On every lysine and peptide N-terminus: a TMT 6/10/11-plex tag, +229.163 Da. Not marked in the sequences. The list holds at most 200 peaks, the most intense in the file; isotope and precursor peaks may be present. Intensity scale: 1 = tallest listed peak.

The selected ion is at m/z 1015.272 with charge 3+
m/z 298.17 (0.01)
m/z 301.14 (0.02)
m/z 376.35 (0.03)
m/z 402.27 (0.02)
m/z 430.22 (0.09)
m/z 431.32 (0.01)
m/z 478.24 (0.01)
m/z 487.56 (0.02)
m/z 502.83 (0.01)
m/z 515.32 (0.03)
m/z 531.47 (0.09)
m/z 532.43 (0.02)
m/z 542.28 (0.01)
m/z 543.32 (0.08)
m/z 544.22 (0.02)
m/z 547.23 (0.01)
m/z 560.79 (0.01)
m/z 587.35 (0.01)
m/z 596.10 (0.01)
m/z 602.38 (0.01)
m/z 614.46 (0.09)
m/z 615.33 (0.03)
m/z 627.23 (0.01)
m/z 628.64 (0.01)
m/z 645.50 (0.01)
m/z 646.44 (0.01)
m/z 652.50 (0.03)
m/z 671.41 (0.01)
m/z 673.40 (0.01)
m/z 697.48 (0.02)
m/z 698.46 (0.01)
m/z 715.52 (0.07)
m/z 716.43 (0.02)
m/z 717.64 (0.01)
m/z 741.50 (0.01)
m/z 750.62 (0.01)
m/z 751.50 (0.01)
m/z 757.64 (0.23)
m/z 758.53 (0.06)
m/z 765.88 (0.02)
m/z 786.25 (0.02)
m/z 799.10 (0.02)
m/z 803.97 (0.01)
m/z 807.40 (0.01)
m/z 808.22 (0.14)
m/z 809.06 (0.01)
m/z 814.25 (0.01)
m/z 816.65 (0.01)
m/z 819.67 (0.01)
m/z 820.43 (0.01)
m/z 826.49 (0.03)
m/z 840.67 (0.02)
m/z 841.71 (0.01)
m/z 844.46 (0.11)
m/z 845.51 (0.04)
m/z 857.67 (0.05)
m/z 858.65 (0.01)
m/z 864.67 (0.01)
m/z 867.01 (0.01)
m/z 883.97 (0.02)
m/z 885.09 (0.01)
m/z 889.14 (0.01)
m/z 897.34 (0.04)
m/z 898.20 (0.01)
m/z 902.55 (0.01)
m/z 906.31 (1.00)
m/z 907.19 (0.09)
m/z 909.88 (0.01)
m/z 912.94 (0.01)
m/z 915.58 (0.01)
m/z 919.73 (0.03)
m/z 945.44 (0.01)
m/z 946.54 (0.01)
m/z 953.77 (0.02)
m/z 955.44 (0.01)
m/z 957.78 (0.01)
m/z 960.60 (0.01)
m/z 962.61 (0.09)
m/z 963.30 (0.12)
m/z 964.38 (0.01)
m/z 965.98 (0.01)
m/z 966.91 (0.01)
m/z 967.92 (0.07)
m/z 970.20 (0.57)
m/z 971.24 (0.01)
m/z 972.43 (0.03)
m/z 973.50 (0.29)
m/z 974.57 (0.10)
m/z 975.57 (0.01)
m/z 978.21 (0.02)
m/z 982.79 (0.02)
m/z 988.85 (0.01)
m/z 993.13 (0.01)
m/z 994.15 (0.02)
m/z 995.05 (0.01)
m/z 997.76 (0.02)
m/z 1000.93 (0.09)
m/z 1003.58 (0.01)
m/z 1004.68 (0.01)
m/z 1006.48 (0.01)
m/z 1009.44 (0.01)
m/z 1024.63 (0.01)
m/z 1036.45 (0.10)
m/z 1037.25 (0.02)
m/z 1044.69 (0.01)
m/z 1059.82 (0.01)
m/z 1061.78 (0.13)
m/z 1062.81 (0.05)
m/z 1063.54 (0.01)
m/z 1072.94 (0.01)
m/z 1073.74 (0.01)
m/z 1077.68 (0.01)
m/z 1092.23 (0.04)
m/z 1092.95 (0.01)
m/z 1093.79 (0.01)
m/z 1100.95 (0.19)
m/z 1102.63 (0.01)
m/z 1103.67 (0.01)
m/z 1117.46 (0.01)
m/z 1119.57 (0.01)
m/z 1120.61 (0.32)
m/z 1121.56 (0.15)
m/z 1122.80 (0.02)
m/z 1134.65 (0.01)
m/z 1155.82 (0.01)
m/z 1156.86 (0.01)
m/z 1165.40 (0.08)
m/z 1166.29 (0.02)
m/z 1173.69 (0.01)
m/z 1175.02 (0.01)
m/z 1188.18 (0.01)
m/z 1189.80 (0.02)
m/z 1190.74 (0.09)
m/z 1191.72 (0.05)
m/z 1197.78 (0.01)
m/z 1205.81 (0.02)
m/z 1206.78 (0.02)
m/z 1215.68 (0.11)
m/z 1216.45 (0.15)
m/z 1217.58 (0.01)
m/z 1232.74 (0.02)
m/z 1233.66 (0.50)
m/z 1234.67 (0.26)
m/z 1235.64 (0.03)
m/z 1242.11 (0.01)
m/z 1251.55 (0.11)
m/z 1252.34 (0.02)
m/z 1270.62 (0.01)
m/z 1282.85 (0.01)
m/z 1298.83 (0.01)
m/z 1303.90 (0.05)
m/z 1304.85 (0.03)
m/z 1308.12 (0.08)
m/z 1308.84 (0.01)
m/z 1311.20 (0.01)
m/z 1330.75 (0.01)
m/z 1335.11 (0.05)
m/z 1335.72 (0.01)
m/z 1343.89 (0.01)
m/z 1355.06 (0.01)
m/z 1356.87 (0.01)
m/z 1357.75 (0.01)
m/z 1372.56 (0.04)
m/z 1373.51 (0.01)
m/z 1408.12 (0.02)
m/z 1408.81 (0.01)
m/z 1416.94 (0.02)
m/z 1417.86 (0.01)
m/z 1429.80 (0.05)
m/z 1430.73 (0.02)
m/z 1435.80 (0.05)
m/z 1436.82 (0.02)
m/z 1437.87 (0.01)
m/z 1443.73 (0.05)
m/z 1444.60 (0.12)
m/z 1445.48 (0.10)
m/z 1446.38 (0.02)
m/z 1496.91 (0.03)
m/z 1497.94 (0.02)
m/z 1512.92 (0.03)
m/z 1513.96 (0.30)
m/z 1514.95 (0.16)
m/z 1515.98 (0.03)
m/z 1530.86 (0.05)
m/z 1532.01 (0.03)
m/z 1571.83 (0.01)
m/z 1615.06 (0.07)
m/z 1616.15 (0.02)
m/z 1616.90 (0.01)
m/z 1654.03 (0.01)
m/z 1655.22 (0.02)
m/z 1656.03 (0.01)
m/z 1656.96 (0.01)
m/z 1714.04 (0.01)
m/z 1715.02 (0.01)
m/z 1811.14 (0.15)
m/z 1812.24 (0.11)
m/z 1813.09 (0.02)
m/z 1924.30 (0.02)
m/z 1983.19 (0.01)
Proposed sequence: AELATEEFLPVTPILEGFVILRK
Match probability: 99%
Lower-ranked matches: none close
Matched intensity: 64% | Protein match: 26S proteasome non-ATPase regulatory subunit 2 (PSMD2, Q13200) | Location: 880-902 | Species: Homo sapiens | Neutral mass: 3042.794 Da | Stretches of unproven order: P10-V11, G17-R22
Fragment assignments:
mz,ion
906.31,y14^2
1233.66,b9
1120.61,b8
1513.96,y11
973.50,b7
1234.67,b9 iso1
757.64,y11^2
1100.95,y17^2
1514.95,y11 iso1
1811.14,y14
1121.56,b8 iso1
808.22,y12^2
1061.78,y7
1251.55,y20^2
1215.68,y19^2 or b9-H2O
1812.24,y14 iso1
844.46,b6
974.57,b7 iso1
1036.45,y16^2
962.61,y15^2
1190.74,y8
531.47,y7^2
430.22,b2
614.46,b4
1308.12,y21^2
543.32,b3
1165.40,y18^2
1615.06,y12
1429.80,b11
1191.72,y8 iso1
1530.86,b12
1062.81,y7 iso1
1303.90,y9
1372.56,y22^2
845.51,b6 iso1
376.35,y1
1532.01,b12 iso1
826.49,b6-H2O
1304.85,y9 iso1
1496.91,y11-NH3
652.50,y9^2
615.33,b4 iso1
1206.78,y19-H2O^2
1616.15,y12 iso1
1430.73,b11 iso1
1416.94,y10
953.77,y15-H2O^2
402.27,a2
1497.94,y11-NH3 iso1
544.22,b3 iso1
431.32,b2 iso1
1417.86,y10 iso1

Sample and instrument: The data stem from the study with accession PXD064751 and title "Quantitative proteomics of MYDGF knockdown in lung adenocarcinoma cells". Origin (species): Homo sapiens. Protein in TEABC, TCEP reduction, MMTS alkylation, trypsin digestion, TMT 6-plex labelling and pooling; SCX fractionation then nano reversed-phase C18 LC-MS/MS on an Orbitrap Fusion Lumos. Enzymatic digestion was performed using trypsin. Tandem mass spectra were obtained on Orbitrap Fusion Lumos by means of CID fragmentation. Fragment masses are of low resolution, good to about 0.5 m/z.